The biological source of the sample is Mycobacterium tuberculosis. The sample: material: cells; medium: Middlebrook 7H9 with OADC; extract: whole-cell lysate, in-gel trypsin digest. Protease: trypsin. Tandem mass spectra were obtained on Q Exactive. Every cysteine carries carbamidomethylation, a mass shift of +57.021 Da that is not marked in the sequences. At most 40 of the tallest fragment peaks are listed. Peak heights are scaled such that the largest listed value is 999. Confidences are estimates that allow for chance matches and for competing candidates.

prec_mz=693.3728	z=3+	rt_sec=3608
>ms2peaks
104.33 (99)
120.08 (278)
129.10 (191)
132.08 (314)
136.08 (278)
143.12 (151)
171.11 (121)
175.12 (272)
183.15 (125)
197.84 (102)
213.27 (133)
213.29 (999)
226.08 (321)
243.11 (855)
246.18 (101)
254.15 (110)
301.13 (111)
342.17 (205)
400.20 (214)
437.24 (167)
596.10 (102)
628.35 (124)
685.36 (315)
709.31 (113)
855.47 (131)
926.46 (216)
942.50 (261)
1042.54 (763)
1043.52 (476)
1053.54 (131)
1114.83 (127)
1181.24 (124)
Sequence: YHVLGGALDPLSGIGPDQLR
Posterior probability: 0.90
Mods: none | Molecular formula: C93H148N26O28 | Mass error: +0.4 ppm | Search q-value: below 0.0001 | Order not fixed by the main ion series: Y1-H2, L4-D9, P10-L11, G13-I14, P16-L19
Ion assignments:
175.12 y1
628.35 y5
685.36 y6
855.47 y8
942.50 y9
301.13 b2
400.20 b3
926.46 b9
136.08 Y immonium